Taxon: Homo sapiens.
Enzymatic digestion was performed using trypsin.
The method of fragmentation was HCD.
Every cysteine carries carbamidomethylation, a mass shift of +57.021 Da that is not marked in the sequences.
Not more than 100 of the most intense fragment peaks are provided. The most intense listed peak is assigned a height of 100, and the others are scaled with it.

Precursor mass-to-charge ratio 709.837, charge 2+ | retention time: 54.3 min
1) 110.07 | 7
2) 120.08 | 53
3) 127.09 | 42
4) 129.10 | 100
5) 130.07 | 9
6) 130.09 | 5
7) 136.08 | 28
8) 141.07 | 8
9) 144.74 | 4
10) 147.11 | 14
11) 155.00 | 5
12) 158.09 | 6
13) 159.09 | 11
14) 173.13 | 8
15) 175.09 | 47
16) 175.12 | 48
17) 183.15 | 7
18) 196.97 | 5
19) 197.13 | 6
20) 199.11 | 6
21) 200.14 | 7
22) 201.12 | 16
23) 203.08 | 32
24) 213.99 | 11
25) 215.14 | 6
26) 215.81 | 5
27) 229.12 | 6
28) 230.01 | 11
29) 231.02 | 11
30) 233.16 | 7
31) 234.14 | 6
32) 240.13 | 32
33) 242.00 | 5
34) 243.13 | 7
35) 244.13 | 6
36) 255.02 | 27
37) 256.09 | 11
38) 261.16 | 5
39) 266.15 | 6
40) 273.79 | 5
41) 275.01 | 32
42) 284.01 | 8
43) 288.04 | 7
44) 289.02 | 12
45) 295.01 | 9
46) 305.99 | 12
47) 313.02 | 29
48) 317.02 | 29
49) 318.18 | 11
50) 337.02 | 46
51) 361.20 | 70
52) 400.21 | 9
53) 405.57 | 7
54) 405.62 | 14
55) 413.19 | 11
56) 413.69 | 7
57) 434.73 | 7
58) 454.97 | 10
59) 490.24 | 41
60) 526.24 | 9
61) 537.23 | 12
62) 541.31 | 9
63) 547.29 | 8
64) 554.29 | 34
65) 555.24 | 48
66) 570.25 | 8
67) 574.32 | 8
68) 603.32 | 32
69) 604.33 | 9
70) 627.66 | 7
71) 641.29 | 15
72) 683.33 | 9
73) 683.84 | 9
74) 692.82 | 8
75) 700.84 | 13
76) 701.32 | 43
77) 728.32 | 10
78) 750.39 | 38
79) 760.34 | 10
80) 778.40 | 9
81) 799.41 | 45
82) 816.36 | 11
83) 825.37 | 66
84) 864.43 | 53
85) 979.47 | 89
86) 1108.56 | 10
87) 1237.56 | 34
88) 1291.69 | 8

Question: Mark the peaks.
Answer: 175.12 y1, 361.20 y2, 490.24 y3, 603.32 y4, 750.39 y5, 864.43 y6, 979.47 y7, 554.29 y8++, 555.24 b5, 816.36 b7, 158.09 y1-NH3, 537.23 b5-H2O, 700.84 p-H2O++, 701.32 p-NH3++, 120.08 Imm-F, 159.09 Imm-W

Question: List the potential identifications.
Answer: (-17.03)-QAEKDNFLEWR (confidence 99%)

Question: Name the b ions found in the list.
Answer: b5 and b7.